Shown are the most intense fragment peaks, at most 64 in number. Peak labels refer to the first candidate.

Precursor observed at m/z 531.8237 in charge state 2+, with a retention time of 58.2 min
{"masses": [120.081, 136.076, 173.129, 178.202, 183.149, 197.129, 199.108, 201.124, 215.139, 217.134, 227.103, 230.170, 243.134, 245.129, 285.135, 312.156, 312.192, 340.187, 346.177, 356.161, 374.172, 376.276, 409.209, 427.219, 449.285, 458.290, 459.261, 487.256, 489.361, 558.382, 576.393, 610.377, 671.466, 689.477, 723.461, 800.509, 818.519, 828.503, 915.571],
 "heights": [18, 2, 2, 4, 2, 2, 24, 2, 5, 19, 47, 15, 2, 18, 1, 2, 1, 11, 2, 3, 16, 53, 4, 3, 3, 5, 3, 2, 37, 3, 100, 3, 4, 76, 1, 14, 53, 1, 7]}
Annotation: 376.276 [y1 +K(tmt)], 489.361 [y2 +L], 576.393 [y3 +S], 689.477 [y4 +L], 818.519 [y5 +E], 915.571 [y6 +P], 458.290 [y6(2+)], 245.129 [b2 +FP], 374.172 [b3 +E], 487.256 [b4 +L], 558.382 [y3-18], 671.466 [y4-18], 800.509 [y5-18], 449.285 [y6-18(2+)], 356.161 [b3-18], 217.134 [a2], 346.177 [a3], 459.261 [a4], 173.129 [internal LS-28], 199.108 [internal PE-28], 201.124 [internal LS], 215.139 [internal EL-28], 227.103 [internal PE], 243.134 [internal EL], 340.187 [internal PEL], 427.219 [internal PELS], 120.081 [imm(F)], 230.170 [tag ion]
Best hit: FPELSLK(tmt) (firm, 99%)
Mods: a TMT 6/10/11-plex tag on K7
Molecular formula: C48[13C]4H84N9[15N]O13
Precursor error: +0.4 ppm
Bond coverage: 6 of 6
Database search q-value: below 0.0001
Stretches of unproven order: none

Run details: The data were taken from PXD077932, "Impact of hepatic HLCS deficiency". Organism of origin: Mus musculus. Recorded for this sample: run type: fraction series; material: liver; genotype: Hlcs floxed; time: 24 h fasted; tmt mix: eGFP-injected control and iCre-injected Hlcs liver knockout; fraction: 3. Proteolysis was carried out with trypsin. Peptides were fragmented with HCD and the spectra were recorded on Orbitrap Fusion Lumos.